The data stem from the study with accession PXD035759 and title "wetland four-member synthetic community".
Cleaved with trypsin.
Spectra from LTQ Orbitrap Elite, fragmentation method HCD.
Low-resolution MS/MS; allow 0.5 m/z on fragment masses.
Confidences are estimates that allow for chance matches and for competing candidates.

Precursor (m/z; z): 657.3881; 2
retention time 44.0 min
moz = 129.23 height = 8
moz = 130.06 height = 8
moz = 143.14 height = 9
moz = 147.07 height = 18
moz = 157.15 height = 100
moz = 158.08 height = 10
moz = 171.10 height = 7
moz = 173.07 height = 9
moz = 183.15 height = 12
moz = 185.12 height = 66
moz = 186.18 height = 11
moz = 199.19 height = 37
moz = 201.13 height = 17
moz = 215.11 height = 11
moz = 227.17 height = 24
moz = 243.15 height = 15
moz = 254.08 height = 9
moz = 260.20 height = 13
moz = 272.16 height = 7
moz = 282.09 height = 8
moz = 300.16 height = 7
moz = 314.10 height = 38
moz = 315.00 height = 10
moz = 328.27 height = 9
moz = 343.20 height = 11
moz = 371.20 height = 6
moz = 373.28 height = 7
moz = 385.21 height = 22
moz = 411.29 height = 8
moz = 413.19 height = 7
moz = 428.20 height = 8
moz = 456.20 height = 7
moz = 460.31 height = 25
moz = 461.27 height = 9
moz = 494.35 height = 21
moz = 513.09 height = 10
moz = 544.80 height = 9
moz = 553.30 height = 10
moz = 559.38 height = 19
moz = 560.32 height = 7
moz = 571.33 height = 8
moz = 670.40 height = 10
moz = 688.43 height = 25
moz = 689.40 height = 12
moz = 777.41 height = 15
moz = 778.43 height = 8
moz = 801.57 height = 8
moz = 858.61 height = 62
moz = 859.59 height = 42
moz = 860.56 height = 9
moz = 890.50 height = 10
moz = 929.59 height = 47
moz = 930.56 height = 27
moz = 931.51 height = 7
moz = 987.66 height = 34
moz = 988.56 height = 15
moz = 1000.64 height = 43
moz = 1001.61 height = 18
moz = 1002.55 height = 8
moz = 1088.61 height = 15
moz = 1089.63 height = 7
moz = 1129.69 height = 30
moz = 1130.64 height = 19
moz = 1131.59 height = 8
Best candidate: ALQ(+0.98)AAGLEVSLIK
Certainty: 0.99
Competing matches: n/a
Mods: deamidation on Q3
Chemical formula: C59H104N14O19
Error: +1.1 ppm
Intensity explained: 61%
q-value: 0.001
From protein: Small ribosomal subunit protein uS11 (rpsK, B8I806)
Residues: 104-116
Protein's organism: Ruminiclostridium cellulolyticum
Order taken from the database: A1-L2
Assignments:
* 147.07 = y1
* 260.20 = y2
* 373.28 = y3
* 460.31 = y4
* 559.38 = y5
* 688.43 = y6
* 801.57 = y7
* 858.61 = y8
* 929.59 = y9
* 1000.64 = y10
* 1129.69 = y11
* 185.12 = b2
* 314.10 = b3
* 385.21 = b4
* 456.20 = b5
* 243.15 = y2-NH3
* 670.40 = y6-H2O
* 157.15 = a2
* 428.20 = a5
* 461.27 = y4 iso1
* 560.32 = y5 iso1
* 689.40 = y6 iso1
* 859.59 = y8 iso1
* 930.56 = y9 iso1
* 1001.61 = y10 iso1
* 1130.64 = y11 iso1